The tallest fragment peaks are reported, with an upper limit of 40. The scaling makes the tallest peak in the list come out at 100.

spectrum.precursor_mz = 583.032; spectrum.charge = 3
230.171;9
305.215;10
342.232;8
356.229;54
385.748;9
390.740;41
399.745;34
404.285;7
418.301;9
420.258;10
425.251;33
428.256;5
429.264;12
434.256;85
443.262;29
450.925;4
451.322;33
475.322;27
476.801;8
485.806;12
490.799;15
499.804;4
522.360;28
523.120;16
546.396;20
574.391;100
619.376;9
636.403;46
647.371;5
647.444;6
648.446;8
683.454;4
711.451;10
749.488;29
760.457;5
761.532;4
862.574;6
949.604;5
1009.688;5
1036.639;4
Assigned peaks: 451.322 (y1 +K[TMTpro]), 522.360 (y2 +A), 636.403 (y3 +N), 749.488 (y4 +L), 862.574 (y5 +I), 949.604 (y6 +S), 1036.639 (y7 +S), 418.301 (b1 +[TMTpro]-L), 475.322 (b2 +G), 574.391 (b3 +V), 711.451 (b4 +H), 356.229 (b4++), 399.745 (b5++ +S), 443.262 (b6++ +S), 499.804 (b7++ +I), 619.376 (y3-NH3), 390.740 (b5-H2O++), 434.256 (b6-H2O++), 490.799 (b7-H2O++), 546.396 (a3), 683.454 (a4), 305.215 (whole tag)
Call: [TMTpro]-LGVHSSILNAK[TMTpro] 0.99
Mods: a TMTpro tag on the N-terminus and a TMTpro tag on K11; Elemental formula: C66[13C]14H137N17[15N]4O21; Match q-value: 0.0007; Protein: MORC family CW-type zinc finger protein 3 (Morc3, F7BJB9); Position in protein: 548-558; Neutral mass: 1746.074 Da

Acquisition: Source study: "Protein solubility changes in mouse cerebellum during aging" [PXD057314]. The sample originates from Mus musculus. Recorded for this sample: run type: fraction series; material: cerebellum; fraction: 30. The enzyme used for digestion was trypsin. Data were collected with HCD fragmentation on Orbitrap Exploris 480.